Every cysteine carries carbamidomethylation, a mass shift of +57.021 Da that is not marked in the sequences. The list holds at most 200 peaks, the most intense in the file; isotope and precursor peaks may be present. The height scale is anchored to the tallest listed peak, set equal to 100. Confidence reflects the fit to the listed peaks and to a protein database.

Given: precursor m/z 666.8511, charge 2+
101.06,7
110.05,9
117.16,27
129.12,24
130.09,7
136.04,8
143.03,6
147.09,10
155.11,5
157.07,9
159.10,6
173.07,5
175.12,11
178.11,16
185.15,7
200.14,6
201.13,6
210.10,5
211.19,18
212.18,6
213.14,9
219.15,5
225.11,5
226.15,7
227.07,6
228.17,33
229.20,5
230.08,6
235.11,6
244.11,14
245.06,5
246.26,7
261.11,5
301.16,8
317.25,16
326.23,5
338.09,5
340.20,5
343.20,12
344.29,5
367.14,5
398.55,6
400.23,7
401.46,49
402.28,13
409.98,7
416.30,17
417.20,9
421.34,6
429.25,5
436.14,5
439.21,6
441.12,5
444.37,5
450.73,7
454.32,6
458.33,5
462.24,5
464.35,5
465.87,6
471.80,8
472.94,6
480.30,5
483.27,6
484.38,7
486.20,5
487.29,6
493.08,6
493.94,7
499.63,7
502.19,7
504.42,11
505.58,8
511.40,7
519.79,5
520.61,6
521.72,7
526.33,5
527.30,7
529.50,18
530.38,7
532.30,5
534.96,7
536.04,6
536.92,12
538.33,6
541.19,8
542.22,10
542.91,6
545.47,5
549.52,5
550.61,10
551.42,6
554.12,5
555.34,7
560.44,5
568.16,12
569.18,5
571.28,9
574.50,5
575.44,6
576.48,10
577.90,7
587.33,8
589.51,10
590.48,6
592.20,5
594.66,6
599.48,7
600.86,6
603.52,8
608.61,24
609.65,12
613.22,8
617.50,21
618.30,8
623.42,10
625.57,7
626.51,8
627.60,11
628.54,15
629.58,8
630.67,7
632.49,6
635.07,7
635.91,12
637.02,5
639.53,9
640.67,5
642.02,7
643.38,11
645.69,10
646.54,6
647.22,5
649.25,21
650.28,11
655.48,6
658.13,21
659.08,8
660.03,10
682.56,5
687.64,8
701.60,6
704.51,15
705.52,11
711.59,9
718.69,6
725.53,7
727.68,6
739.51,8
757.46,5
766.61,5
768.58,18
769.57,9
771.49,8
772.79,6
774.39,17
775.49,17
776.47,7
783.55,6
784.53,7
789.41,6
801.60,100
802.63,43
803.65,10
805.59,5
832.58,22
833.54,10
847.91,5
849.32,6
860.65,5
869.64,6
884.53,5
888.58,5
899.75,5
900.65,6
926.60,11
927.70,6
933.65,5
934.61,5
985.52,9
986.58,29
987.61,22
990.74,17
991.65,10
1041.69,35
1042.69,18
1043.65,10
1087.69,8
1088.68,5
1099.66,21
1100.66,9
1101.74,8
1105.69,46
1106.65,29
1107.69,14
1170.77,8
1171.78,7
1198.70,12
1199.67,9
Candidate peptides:
1) VQDGTGM(ox)VIVAAR - 99%
Modifications: oxidation on M7 | Calculated monoisotopic mass: 1331.6867 Da | Precursor mass error: +0.7 ppm | Share of listed intensity explained: 19% | Backbone bonds with an ion: 12 of 12 | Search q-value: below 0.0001 | Protein's organism: Toxoplasma gondii
Marked peaks:
175.12: y1
246.26: y2
317.25: y3
416.30: y4
529.50: y5
628.54: y6
775.49: y7
832.58: y8
933.65: y9
990.74: y10
1105.69: y11
617.50: y12++
228.17: b2
343.20: b3
400.23: b4
211.19: b2-NH3
326.23: b3-NH3
483.27: b5-H2O
484.38: b5-NH3
658.13: parent-H2O++
629.58: y6 isotope
833.54: y8 isotope
991.65: y10 isotope
1106.65: y11 isotope

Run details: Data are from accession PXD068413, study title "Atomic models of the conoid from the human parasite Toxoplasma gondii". The sample is from Toxoplasma gondii. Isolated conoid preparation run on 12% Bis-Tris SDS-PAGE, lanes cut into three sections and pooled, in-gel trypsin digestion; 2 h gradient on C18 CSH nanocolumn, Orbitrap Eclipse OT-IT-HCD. The protease here was trypsin. These spectra were measured on Orbitrap Eclipse. Expect fragment mass errors of up to 0.5 m/z.